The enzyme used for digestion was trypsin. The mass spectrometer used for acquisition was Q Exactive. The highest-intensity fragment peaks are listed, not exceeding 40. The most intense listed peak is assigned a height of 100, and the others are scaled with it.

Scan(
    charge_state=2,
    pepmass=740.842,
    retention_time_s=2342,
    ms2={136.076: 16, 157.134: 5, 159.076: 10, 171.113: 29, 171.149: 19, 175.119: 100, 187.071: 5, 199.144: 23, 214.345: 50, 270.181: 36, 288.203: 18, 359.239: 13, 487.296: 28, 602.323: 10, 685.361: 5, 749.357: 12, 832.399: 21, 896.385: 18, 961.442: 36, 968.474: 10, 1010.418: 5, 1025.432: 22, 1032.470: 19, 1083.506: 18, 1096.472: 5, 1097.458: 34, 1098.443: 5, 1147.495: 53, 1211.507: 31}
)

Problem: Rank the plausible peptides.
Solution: LGVDAEM[+15.9949]M[+15.9949]DQAIR (99%)

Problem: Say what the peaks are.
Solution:
ion	m/z
internal DA-28	159.076
b2	171.113
y1	175.119
internal DA	187.071
b3	270.181
y2	288.203
y3	359.239
y4	487.296
y5	602.323
y6-64	685.361
y6	749.357
y7-64	832.399
y7	896.385
y8-64	961.442
y8	1025.432
y9-64	1032.470
y9	1096.472
y10-64	1147.495
y10	1211.507